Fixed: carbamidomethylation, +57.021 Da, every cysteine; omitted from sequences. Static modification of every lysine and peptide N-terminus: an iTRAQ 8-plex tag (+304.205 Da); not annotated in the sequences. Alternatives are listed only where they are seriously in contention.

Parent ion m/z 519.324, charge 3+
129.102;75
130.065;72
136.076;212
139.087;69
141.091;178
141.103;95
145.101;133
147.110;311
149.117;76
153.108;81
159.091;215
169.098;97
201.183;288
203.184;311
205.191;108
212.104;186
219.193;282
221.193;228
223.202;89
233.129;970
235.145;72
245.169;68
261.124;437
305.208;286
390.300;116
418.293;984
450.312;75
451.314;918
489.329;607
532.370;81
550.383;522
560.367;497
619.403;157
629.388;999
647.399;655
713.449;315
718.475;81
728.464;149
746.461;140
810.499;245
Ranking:
- LAASVPYVK, almost certain
Modified residues: only the fixed ones | Elemental formula: C59[13C]14H122N16[15N]2O18 | Theoretical neutral mass: 1554.9595 Da | Matched intensity: 73% | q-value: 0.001 | Observed mass: 1554.950 Da | Order not fixed by the main ion series: none
Matched peaks:
129.102;75 none
130.065;72 none
136.076;212 imm(Y)
139.087;69 none
141.091;178 none
141.103;95 none
145.101;133 none
147.110;311 none
149.117;76 none
153.108;81 none
159.091;215 none
169.098;97 none
201.183;288 none
203.184;311 none
205.191;108 none
212.104;186 none
219.193;282 none
221.193;228 none
223.202;89 none
233.129;970 internal-PY-28
235.145;72 none
245.169;68 none
261.124;437 internal-PY
305.208;286 tag ion
390.300;116 a1
418.293;984 b1
450.312;75 none
451.314;918 y1
489.329;607 b2
532.370;81 a3
550.383;522 y2
560.367;497 b3
619.403;157 a4
629.388;999 b4-18
647.399;655 b4
713.449;315 y3
718.475;81 a5
728.464;149 b5-18
746.461;140 b5
810.499;245 y4

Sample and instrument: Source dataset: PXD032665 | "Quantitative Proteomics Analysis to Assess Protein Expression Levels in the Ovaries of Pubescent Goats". The sample under study is from Capra hircus. Sample details: strain: Anhui white goat; material: ovary; itraq mix: prepubertal and pubertal ovaries. The sample was digested using trypsin. Data were collected on Q Exactive HF.